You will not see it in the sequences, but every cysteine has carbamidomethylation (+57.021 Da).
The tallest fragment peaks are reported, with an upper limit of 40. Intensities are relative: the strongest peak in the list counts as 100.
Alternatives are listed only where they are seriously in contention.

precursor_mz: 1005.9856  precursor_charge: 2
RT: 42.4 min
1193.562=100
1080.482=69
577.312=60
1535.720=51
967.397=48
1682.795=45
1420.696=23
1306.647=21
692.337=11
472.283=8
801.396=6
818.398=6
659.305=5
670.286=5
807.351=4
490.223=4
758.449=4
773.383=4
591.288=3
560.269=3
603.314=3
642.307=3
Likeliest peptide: AGSIFDNILICDDPAYAR (confidence 0.99)
Formula: C88H135N23O29S | Monoisotopic mass: 2009.9517 Da | Bonds covered: 9 of 17 | Neutral mass: 2009.957 Da | Residues whose order the peaks leave open: A1-I4, C11-D12, P14-R18
Annotated peaks: 577.312 y5 | 692.337 y6 | 967.397 y8 | 1080.482 y9 | 1193.562 y10 | 1306.647 y11 | 1420.696 y12 | 1535.720 y13 | 1682.795 y14 | 591.288 b6 | 818.398 b8

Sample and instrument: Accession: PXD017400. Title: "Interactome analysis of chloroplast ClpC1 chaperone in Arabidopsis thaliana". Sample: Arabidopsis thaliana. Conditions of this sample: material: rosette leaf, StrepTactin affinity eluate. Digestion protease: trypsin. Instrument of acquisition: Q Exactive.